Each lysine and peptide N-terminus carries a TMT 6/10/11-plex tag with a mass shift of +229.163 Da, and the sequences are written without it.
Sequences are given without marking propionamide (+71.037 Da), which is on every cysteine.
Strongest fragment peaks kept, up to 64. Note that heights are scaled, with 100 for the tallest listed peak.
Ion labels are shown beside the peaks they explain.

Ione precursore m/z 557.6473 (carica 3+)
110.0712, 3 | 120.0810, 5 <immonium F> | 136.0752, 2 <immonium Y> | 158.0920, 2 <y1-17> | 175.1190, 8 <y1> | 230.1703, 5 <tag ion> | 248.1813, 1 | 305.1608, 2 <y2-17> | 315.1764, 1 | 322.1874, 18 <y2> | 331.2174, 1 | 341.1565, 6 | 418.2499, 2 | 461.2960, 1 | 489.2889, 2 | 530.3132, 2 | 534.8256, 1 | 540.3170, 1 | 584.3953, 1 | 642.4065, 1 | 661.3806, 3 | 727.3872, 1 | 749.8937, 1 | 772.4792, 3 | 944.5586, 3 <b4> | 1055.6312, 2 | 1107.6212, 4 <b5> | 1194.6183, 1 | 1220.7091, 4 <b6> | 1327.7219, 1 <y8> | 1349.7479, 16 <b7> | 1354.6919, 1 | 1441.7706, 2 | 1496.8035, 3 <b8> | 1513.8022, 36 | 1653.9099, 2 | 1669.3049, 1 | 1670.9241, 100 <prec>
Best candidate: NNKEYLEFR, probability 0.99
Modifications: only the fixed ones
Precursor mass error: +0.4 ppm
Bonds covered: 6 of 8
Protein match: Protein NipSnap homolog 1 (Nipsnap1, O55125)
Protein positions: 144-152
Taxon: Mus musculus
Order not shown by the fragments: N2-E4

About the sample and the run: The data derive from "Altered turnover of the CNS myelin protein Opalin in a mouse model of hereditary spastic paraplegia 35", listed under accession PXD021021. The sample material stems from Mus musculus. The study asks how loss of fatty acid 2-hydroxylase (FA2H), the cause of spastic paraplegia 35, changes the protein make-up of central nervous system myelin. Brain myelin from wild-type and FA2H knockout mice aged 6, 13 and 17 months was compared by TMT-labelled quantitative proteomics. Recorded for this sample: material: brain myelin; mixed conditions: wild type and FA2H knockout at 6, 13 and 17 months. The proteins were cleaved with trypsin. MS used: LTQ Orbitrap Velos. Charge deconvolution was applied to those fragments whose charge was readable.